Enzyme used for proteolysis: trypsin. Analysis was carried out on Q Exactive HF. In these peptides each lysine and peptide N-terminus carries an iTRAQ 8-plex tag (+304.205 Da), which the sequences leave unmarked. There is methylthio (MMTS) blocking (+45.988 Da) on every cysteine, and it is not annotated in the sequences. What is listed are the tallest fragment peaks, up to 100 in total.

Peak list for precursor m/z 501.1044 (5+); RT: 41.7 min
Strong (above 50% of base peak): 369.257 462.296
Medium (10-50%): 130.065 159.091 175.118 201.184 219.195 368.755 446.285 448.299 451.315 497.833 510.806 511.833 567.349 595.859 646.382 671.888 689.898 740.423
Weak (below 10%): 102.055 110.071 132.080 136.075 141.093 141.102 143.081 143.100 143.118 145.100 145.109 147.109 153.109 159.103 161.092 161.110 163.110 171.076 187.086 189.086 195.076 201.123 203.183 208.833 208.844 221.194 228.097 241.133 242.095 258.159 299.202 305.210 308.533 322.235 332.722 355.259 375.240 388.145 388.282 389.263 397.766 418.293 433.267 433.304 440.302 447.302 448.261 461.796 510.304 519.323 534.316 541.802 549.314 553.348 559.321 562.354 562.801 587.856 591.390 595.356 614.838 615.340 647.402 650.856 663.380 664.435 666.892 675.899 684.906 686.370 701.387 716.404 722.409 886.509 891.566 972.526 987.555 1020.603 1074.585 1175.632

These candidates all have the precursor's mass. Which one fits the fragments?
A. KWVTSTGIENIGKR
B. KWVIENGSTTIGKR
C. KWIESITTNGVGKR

A
Number of matched b and y ions: 18 for A, 8 for B and 5 for C.

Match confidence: 99%
Peak identities:
m/z 102.055: imm E
m/z 159.091: imm W
m/z 161.092: int(TS-CO)
m/z 171.076: int(TS-H2O)
m/z 175.118: y1
m/z 189.086: int(TS)
m/z 201.123: int(VT)
m/z 305.210: cleaved tag
m/z 332.722: y3^2
m/z 369.257: b1^2
m/z 389.263: y4^2
m/z 446.285: y5^2
m/z 462.296: b2^2
m/z 510.806: y6^2
m/z 511.833: b3^2
m/z 553.348: b4-H2O^2
m/z 562.354: b4^2
m/z 567.349: y7^2
m/z 595.859: y8^2
m/z 646.382: y9^2
m/z 664.435: y3
m/z 675.899: b7-H2O^2
m/z 684.906: b7^2
m/z 689.898: y10^2
m/z 740.423: y11^2
m/z 891.566: y5
m/z 1020.603: y6